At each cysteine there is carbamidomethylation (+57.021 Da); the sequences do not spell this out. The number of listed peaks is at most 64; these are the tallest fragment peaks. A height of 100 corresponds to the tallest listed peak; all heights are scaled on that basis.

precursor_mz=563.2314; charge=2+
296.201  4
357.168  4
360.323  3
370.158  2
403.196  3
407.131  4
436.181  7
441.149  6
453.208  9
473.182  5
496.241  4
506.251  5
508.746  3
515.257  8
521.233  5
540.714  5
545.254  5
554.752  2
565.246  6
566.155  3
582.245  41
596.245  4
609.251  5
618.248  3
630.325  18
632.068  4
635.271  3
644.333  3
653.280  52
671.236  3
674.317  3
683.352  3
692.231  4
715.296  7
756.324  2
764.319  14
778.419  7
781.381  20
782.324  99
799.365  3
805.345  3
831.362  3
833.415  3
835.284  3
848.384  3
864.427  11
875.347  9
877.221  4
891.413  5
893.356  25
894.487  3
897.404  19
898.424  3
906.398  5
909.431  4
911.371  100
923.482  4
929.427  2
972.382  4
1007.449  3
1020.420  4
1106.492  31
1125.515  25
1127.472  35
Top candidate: DVEEAEYDR
Conf.: confident, 99%
Modifications: none
Formula: C46H68N12O21
Intensity explained: 51%
Bond coverage: 5 of 8
Residues the ladder does not order: D1-V2, Y7-R9
Matched peaks:
ion	m/z
y7	911.37
y6	782.32
y5	653.28
y4	582.25
y7-H2O	893.36
y6-H2O	764.32
y3	453.21
y3-NH3	436.18
b4	473.18
y5-H2O	635.27

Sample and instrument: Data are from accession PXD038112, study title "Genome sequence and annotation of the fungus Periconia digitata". organism=Periconia digitata. The protein sample was treated with trypsin for digestion. Instrument of acquisition: timsTOF Pro.